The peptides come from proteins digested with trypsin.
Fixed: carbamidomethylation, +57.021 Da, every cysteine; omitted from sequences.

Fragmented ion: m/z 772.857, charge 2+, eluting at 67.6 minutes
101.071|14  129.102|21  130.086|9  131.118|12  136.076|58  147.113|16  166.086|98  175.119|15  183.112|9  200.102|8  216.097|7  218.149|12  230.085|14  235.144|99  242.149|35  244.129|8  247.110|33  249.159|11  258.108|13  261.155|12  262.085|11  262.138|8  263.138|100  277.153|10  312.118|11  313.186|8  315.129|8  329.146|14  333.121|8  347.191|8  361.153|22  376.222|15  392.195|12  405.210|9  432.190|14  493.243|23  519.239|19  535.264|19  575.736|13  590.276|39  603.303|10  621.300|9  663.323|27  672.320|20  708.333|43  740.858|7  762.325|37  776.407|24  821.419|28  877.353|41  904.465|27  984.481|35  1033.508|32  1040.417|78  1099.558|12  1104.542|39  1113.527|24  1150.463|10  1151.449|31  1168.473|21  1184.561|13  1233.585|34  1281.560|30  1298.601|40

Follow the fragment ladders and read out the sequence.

Converting the precursor at m/z 772.857 (2+) to neutral mass gives 1543.699 Da.

y ladder (C-terminus first), start = water + proton (19.018):
y1 147.113: +128.095 = K
y2 261.155: +114.042 = N
y3 392.195: +131.040 = M
y4 493.243: +101.048 = T
y5 621.300: +128.057 = Q
y6 708.333: +87.033 = S
y7 821.419: +113.086 = L/I
y8 984.481: +163.062 = Y
y9 1113.527: +129.046 = E
y10 1184.561: +71.034 = A
y11 1298.601: +114.040 = N
Gap from the last y ion to MH+: 246.11 = a mass that would fit M(+15.99) + V

Reading the b ions from the N-terminus, with a proton (1.007) as the start:
b2 247.110: +246.103 = a mass that would fit M(+15.99) + V
b3 361.153: +114.043 = N
b4 432.190: +71.037 = A

Putting the steps together: [246.103 Da]NAEYLSQTMNK. This is not a full sequence. Leu and Ile weigh the same, so both are written L.

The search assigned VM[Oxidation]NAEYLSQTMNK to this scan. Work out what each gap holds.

VM[Oxidation] weighs 246.104, for the gap of 246.103.
The peptide's calculated mass is 1543.701 Da.

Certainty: secure, 99%
Peaks accounted for: 101.071 -> imm(Q); 129.102 -> y1-H2O; 130.086 -> y1-NH3; 136.076 -> imm(Y); 147.113 -> y1; 183.112 -> b2-CH4SO; 244.129 -> y2-NH3; 247.110 -> b2; 261.155 -> y2; 315.129 -> int(NAE); 333.121 -> int(M[Oxidation]NA); 361.153 -> b3; 392.195 -> y3; 432.190 -> b4; 493.243 -> y4; 621.300 -> y5; 708.333 -> y6; 740.858 -> parent-CH4SO++; 821.419 -> y7; 984.481 -> y8; 1113.527 -> y9; 1184.561 -> y10; 1298.601 -> y11